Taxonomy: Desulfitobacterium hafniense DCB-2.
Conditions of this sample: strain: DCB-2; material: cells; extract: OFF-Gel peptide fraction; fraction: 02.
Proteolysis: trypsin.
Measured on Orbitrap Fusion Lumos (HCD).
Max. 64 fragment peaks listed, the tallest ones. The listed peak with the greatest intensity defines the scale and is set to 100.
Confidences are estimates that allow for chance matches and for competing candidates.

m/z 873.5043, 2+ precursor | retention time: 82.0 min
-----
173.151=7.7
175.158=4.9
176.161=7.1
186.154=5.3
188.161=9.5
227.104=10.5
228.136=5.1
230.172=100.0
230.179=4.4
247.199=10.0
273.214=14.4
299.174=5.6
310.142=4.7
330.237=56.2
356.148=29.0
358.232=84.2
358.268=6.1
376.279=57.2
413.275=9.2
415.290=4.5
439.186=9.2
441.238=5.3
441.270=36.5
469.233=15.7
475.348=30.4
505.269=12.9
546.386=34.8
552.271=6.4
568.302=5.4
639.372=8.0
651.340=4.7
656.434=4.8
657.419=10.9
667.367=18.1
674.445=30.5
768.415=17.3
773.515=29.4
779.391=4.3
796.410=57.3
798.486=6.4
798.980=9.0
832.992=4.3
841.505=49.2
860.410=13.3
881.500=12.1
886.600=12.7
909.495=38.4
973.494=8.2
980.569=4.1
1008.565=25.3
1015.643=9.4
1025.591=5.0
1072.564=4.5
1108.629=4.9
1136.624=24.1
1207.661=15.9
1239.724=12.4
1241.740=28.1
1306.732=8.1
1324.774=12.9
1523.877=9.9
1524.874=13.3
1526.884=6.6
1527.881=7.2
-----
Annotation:
* 376.279 = y1 +K(+229.16)
* 475.348 = y2 +V
* 546.386 = y3 +A
* 674.445 = y4 +Q
* 773.515 = y5 +V
* 886.600 = y6 +I
* 1015.643 = y7 +E
* 1241.740 = y9 +PE
* 358.232 = b1 +(+229.16)-Q
* 505.269 = b2 +M(+15.99)
* 860.410 = b5 +PEE
* 973.494 = b6 +I
* 1072.564 = b7 +V
* 358.268 = y1-H2O
* 656.434 = y4-H2O
* 657.419 = y4-NH3
* 1324.774 = y10-CH4SO
* 441.270 = b2-CH4SO
* 667.367 = b4-CH4SO
* 796.410 = b5-CH4SO
* 909.495 = b6-CH4SO
* 1008.565 = b7-CH4SO
* 1136.624 = b8-CH4SO
* 1207.661 = b9-CH4SO
* 1306.732 = b10-CH4SO
* 330.237 = a1
* 841.505 = precursor-CH4SO²⁺
* 299.174 = VQA internal
* 356.148 = PEE internal
* 469.233 = PEEI internal
* 568.302 = PEEIV internal
* 230.172 = intact tag
Putative peptide: (+229.16)-QM(+15.99)PEEIVQAVK(+229.16)
Conf.: 0.99
Could also be: none in contention
Elemental formula: C71[13C]8H134N16[15N]2O23S; Theoretical neutral mass: 1744.9799 Da; Intensity explained: 78%; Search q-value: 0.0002; Measured neutral mass: 1744.994 Da; Order taken from the database: P3-E4